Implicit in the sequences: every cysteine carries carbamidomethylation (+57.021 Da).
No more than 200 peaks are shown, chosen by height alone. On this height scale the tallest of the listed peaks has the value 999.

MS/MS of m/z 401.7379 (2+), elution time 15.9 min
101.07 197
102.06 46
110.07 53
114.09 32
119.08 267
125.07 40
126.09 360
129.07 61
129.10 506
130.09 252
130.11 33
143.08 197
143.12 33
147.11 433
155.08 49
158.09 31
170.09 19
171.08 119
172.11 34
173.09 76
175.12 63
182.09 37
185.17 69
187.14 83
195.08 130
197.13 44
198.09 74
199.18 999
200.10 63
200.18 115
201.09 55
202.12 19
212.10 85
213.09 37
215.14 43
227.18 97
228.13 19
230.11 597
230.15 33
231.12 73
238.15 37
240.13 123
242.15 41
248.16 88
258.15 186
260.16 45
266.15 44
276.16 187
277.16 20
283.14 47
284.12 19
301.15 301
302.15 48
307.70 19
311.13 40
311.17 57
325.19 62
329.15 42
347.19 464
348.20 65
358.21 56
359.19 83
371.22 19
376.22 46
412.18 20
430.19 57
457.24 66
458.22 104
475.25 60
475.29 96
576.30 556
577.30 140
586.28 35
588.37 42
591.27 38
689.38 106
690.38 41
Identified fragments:
147.11: y1+ +K
276.16: y2+ +E
347.19: y3+ +A
475.25: y4+ +Q
576.30: y5+ +T
689.38: y6+ +I
227.18: b2+ +LI
129.10: y1-H2O+
130.09: y1-NH3+
258.15: y2-H2O+
457.24: y4-H2O+
458.22: y4-NH3+
199.18: a2+
172.11: int(QA-CO)
173.09: int(AE-CO)
187.14: int(IT-CO)
197.13: int(IT-H2O)
200.10: int(QA)
201.09: int(AE)
202.12: int(TQ-CO)
212.10: int(TQ-H2O)
215.14: int(IT)
230.11: int(TQ)
283.14: int(TQA-H2O)
301.15: int(TQA)
311.13: int(QAE-H2O)
329.15: int(QAE)
430.19: int(TQAE)
101.07: Imm-Q
102.06: Imm-E
130.11: y1-H2O+ isotope
200.18: a2+ isotope
231.12: int(TQ) isotope
277.16: y2+ isotope
302.15: int(TQA) isotope
348.20: y3+ isotope
577.30: y5+ isotope
690.38: y6+ isotope
Likeliest peptide: LITQAEK
Assignment confidence: 99%
Modifications: none; Elemental formula: C35H63N9O12; Monoisotopic mass: 801.4596 Da; Precursor error: +2.0 ppm; Explained intensity: 70%; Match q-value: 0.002; Precursor neutral mass: 801.461 Da; Peptide ends: one end was not made by the enzyme; Order taken from the database: none

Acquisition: The protein sample was treated with trypsin for digestion. Tandem mass spectra were obtained on Q Exactive.